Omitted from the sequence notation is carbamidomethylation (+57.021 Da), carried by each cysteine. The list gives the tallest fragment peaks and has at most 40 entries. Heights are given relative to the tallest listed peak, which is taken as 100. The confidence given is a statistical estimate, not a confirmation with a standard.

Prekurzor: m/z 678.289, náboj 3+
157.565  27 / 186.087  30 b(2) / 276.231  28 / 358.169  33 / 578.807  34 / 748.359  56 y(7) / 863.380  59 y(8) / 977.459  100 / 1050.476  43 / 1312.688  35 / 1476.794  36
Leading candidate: NAASM(ox)SFTTNEDTGANETR
Reliability: 60%

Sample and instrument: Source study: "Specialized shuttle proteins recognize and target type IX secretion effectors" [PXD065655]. The sample comes from Flavobacterium johnsoniae. Sample details: strain: CJ1827 (streptomycin-resistant derivative of ATCC 17061); material: cell lysate; medium: Casitone Yeast Extract (CYE); extract: anti-GFP co-immunoprecipitation after DSSO cross-linking. The digest was prepared with trypsin. The mass spectrometer was Q Exactive Plus. Processing: isotope clusters collapsed and converted to charge 1; other peaks left as measured.